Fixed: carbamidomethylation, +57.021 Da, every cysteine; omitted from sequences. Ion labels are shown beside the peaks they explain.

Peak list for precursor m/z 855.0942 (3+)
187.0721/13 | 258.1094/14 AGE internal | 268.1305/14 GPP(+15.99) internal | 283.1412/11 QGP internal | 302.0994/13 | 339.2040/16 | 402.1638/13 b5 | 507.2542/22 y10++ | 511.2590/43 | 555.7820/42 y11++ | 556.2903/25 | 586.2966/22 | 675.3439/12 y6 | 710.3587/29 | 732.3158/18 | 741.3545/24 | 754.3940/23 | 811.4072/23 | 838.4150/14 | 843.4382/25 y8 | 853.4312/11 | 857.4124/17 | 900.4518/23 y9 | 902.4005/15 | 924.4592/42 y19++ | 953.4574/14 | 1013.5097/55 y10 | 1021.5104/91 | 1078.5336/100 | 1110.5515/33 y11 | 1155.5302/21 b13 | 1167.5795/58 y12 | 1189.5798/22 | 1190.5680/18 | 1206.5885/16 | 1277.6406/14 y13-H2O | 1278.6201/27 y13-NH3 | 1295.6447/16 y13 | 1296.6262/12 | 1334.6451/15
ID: GDTGAKGEP(+15.99)GP(+15.99)VGIQGPP(+15.99)GPAGEEGKR [unlikely, 35%]
Precursor neutral mass: 2562.261 Da

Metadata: Organisms in this study: Rattus norvegicus and Cavia porcellus. Digestion of the proteins employed trypsin. Instrument = Q Exactive; fragmentation = HCD.